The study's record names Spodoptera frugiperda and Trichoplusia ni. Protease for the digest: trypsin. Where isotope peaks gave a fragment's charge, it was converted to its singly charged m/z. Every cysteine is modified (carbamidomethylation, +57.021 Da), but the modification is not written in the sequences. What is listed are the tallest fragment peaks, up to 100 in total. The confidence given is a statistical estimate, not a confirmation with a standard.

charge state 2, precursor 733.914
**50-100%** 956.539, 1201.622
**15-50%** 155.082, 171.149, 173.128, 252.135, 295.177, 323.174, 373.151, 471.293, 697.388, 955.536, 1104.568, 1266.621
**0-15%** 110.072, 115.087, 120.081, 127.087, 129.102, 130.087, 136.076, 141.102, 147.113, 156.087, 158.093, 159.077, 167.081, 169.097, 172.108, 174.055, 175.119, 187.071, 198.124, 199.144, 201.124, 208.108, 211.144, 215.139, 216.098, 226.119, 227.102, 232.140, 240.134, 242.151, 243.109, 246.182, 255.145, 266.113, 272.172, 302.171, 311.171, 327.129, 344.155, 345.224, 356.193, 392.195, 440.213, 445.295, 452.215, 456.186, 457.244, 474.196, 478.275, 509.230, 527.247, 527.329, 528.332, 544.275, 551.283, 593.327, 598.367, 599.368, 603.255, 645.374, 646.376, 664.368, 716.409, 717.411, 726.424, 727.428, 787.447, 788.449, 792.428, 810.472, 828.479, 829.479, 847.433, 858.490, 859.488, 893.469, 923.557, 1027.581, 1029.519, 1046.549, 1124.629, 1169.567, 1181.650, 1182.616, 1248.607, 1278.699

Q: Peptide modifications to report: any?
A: No, none.

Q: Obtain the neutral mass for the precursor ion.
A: 1465.813 Da, calculated as (m/z − 1.00728) × 2.

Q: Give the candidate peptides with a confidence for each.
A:
#1 TVTNQLIPEPQVK	0.99

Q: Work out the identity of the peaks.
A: 471.293 -> y4, 697.388 -> y6, 173.128 -> a2, 810.472 -> y7, 201.124 -> b2, 129.102 -> y1-H2O, 147.113 -> y1, 923.557 -> y8, 246.182 -> y2, 527.247 -> b5-NH3, 130.087 -> y1-NH3, 302.171 -> b3, 544.275 -> b5

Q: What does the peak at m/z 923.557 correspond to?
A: m/z 923.557 is labelled y8, which refers to the last 8 residues (LIPEPQVK), charge 1+.